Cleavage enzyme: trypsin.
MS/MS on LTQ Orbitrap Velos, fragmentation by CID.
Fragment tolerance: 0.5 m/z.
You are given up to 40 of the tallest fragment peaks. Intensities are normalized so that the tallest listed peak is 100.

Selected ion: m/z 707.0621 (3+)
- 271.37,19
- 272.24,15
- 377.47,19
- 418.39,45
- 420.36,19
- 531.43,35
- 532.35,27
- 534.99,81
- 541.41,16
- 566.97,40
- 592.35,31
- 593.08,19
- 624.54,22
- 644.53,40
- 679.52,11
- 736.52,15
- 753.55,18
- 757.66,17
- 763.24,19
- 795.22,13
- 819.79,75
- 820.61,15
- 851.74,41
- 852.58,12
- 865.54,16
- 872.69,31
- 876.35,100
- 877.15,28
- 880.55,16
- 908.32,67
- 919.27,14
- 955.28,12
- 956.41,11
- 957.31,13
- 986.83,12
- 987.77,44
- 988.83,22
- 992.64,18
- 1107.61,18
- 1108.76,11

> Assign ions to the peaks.
y2 +PR at 272.24, y4 +IR at 541.41, y4^2+ at 271.37, y9^2+ at 566.97, y10^2+ +D at 624.54, y13^2+ +ILD at 795.22, y14^2+ +L at 851.74, b1 +[+304.2054]-L at 418.39, b2 +L at 531.43, b3 +I at 644.53, b4 +L at 757.66, b5 +D at 872.69, b6 +D at 987.77, b6 isotope at 988.83

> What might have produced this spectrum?
- [+304.2054]-LLILDDSVEM[+15.9949]EIRPR 98%

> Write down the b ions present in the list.
b1, b2, b3, b4, b5 and b6.

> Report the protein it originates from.
Dolichyl-diphosphooligosaccharide--protein glycosyltransferase subunit 1 (Rpn1, P07153, Rattus norvegicus), residues 303 to 317.